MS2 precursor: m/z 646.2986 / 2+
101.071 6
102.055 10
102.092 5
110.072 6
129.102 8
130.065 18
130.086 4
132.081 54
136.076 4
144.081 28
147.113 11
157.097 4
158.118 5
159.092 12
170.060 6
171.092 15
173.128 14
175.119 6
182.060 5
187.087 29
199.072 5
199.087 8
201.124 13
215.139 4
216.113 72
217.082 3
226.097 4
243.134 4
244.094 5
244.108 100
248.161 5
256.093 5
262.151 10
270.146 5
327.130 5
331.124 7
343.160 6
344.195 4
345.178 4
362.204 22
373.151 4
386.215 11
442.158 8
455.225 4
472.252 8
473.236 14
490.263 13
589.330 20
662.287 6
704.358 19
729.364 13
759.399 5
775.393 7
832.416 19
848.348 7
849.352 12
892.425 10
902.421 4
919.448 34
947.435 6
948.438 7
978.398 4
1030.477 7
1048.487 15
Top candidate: GWESGADVQNTK [confident, 99%]
PTMs: none | Calculated mass: 1290.5840 Da | Precursor mass error: -1.1 ppm | Explained intensity: 57% | Observed mass: 1290.583 Da | Order taken from the database: G1-W2
Annotation: 147.11 y1 | 248.16 y2 | 362.20 y3 | 490.26 y4 | 589.33 y5 | 704.36 y6 | 775.39 y7 | 832.42 y8 | 919.45 y9 | 1048.49 y10 | 244.11 b2 | 373.15 b3 | 129.10 y1-H2O | 130.09 y1-NH3 | 344.20 y3-H2O | 345.18 y3-NH3 | 472.25 y4-H2O | 473.24 y4-NH3 | 902.42 y9-NH3 | 1030.48 y10-H2O | 226.10 b2-H2O | 216.11 a2 | 199.07 internal-ES-H2O | 217.08 internal-ES | 244.09 internal-GAD | 331.12 internal-SGAD | 343.16 internal-DVQ | 101.07 imm. Q | 102.06 imm. E | 159.09 imm. W

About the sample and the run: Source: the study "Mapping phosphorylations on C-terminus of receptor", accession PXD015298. Species of origin: Spodoptera frugiperda. Recorded for this sample: extract: in-gel tryptic digest. The protein sample was treated with trypsin for digestion. Instrument for these spectra: Q Exactive HF. Processing: isotope clusters collapsed and converted to charge 1; other peaks left as measured.